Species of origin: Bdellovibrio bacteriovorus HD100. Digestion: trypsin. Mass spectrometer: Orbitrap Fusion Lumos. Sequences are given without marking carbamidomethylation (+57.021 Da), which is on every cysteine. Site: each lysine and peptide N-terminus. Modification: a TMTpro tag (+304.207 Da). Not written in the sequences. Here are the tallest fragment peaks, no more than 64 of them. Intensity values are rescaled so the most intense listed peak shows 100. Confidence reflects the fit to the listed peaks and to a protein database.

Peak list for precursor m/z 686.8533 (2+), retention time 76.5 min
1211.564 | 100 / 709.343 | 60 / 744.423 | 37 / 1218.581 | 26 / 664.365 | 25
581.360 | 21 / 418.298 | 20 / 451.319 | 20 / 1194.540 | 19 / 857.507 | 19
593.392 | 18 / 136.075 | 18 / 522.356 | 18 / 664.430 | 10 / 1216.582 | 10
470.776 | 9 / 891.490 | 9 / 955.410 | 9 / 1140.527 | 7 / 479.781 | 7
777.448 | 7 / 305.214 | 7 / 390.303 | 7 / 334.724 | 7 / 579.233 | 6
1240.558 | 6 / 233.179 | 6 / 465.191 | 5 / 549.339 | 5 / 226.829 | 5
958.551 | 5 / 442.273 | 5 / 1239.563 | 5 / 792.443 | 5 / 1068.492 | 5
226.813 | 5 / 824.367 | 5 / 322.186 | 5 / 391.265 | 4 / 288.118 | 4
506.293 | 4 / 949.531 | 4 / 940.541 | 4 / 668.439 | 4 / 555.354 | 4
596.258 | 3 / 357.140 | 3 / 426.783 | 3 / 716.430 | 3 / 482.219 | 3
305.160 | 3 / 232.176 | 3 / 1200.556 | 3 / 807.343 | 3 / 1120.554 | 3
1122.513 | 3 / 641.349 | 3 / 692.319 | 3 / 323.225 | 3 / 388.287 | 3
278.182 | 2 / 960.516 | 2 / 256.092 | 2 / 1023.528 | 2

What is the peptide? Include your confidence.
LMDLNCFR (prob. 0.99)

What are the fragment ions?
305.160 -> y(2)-NH3, 305.214 -> whole tag, 322.186 -> y(2), 390.303 -> a(1), 418.298 -> b(1), 465.191 -> y(3)-NH3, 482.219 -> y(3), 549.339 -> b(2), 579.233 -> y(4)-NH3, 596.258 -> y(4), 664.365 -> b(3), 692.319 -> y(5)-NH3, 709.343 -> y(5), 777.448 -> b(4), 807.343 -> y(6)-NH3, 824.367 -> y(6), 891.490 -> b(5), 955.410 -> y(7)
Looks chimeric with: IYYITADSYAAAK (3+), giving 451.319 -> y(1), 522.356 -> y(2), 581.360 -> b(2), 593.392 -> y(3), 664.430 -> y(4), 744.423 -> b(3), 857.507 -> b(4), 958.551 -> b(5)